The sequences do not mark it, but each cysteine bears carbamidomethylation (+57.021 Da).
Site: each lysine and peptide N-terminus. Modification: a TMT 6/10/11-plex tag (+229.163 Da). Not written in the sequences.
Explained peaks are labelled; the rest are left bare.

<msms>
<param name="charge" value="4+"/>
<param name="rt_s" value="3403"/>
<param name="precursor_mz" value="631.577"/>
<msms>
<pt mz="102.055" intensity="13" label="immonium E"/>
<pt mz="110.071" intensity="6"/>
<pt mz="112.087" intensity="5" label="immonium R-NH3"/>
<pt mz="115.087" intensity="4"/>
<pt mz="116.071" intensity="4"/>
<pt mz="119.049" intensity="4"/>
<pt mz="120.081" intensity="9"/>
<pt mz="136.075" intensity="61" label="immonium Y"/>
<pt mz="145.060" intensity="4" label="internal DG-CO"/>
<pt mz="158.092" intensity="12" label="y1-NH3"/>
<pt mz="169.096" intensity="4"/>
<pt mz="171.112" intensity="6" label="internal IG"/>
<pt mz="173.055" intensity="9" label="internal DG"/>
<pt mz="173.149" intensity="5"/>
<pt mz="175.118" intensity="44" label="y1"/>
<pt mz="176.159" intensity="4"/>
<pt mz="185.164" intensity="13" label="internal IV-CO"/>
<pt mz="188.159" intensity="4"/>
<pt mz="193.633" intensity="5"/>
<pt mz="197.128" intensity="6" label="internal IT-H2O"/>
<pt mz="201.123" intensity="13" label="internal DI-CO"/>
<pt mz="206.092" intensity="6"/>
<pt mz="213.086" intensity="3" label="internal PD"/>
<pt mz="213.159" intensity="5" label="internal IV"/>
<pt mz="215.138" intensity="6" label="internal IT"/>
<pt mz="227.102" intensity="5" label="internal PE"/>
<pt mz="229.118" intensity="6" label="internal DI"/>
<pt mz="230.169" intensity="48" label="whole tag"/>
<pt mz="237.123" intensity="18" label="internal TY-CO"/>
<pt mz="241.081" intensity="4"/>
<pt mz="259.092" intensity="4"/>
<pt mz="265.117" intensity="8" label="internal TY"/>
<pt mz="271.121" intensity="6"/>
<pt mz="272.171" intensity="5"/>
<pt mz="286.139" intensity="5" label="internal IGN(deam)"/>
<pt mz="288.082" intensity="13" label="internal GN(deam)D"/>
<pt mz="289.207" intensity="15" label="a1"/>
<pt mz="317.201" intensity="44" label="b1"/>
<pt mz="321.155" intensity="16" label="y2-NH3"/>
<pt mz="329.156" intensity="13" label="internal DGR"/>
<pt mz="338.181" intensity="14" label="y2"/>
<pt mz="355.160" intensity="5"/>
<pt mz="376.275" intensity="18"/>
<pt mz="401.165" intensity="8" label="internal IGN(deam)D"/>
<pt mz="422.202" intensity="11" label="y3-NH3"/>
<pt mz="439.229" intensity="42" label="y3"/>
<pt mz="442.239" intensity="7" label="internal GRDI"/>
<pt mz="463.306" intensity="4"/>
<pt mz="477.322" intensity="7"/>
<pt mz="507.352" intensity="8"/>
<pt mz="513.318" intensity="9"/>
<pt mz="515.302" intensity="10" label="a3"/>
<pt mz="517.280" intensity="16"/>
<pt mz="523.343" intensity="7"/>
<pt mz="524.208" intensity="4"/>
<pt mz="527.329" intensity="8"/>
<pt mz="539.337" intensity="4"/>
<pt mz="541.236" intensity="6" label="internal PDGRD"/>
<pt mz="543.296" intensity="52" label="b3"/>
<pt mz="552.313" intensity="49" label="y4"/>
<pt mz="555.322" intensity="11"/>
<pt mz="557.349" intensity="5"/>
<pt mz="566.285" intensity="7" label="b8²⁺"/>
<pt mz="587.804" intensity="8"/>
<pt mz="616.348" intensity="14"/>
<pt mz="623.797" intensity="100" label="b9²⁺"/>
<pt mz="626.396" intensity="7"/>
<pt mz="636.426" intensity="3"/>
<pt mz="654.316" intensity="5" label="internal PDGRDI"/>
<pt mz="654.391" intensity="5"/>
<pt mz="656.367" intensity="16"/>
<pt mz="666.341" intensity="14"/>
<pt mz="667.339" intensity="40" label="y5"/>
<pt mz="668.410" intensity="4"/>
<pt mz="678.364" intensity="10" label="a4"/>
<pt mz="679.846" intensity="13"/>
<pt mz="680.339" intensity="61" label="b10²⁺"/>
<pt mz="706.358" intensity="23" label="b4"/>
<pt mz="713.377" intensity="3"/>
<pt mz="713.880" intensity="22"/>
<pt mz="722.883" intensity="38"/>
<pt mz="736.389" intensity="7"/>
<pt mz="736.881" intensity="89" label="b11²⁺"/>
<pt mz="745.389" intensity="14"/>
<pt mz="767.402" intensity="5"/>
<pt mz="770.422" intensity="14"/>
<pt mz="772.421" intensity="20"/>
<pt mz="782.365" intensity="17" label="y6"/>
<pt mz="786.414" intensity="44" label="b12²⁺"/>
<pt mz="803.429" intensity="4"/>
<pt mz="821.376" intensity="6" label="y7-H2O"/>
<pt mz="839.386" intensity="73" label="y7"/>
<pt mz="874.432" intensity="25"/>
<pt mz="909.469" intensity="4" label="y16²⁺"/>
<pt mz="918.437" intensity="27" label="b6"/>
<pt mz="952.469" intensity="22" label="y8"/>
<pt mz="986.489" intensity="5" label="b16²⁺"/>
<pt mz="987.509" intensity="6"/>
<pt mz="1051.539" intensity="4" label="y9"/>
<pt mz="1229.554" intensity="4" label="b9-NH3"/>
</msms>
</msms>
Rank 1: SPEYPDGRDIIVIGN(deam)DITYR - firm
Modified residues: deamidation on N15; Chemical formula: C109[13C]4H176N27[15N]O37; Matched intensity: 73%; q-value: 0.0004; From protein: Acetyl-CoA carboxylase 1 (Acaca, Q5SWU9); Residues: 1667-1686; Protein's organism: Mus musculus

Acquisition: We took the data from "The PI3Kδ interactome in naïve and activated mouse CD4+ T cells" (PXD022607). Source species: Mus musculus. For digestion, trypsin was used. Instrument: Q Exactive Plus, HCD.